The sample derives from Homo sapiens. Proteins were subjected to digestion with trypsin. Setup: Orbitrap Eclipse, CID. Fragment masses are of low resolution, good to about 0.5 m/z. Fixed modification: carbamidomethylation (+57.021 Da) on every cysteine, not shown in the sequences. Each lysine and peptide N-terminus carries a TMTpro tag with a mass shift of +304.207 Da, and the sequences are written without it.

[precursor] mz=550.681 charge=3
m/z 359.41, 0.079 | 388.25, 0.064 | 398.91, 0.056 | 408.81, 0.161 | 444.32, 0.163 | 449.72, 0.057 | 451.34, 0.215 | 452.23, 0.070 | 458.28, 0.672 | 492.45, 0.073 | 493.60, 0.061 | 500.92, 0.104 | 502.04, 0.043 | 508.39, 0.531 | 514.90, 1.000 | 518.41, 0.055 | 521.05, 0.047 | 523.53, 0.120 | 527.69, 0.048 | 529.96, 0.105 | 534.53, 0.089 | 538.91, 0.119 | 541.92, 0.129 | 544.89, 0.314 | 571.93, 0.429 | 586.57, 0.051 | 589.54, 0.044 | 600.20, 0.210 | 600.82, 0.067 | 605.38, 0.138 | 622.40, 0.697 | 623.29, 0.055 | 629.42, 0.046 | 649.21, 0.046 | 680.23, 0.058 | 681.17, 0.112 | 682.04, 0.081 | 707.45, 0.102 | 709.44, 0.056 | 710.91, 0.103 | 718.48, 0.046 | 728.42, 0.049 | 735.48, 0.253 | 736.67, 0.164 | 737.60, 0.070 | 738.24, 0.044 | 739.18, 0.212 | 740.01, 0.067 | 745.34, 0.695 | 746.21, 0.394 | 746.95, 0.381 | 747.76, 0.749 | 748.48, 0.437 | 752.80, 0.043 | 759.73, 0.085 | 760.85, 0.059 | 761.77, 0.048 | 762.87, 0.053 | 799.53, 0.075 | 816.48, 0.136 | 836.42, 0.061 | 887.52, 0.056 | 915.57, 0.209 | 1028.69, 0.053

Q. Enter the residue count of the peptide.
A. 11 amino acid residues.

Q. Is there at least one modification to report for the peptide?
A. No, nothing to report.

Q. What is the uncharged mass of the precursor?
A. Taking the proton mass 1.00728 off the m/z and then multiplying by 3 gives 1649.021 Da.

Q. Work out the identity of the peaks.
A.
451.34	y1
508.39	y2
622.40	y3
735.48	y4
518.41	b2
745.34	b5
816.48	b6
408.81	b6++
915.57	b7
458.28	b7++
1028.69	b8
514.90	b8++
571.93	b9++
600.20	b10++
605.38	y3-NH3
718.48	y4-NH3
629.42	b4-NH3
728.42	b5-NH3
799.53	b6-NH3
544.89	precursor-H2O+++
452.23	y1 isotope
623.29	y3 isotope
746.21	b5 isotope

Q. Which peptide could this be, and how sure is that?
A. RGAGVAVLNGK
ID confidence: near certain, 99%

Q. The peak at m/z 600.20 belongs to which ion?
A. Assignment for m/z 600.20: b10++, i.e. the first 10 residues (RGAGVAVLNG), charge 2+.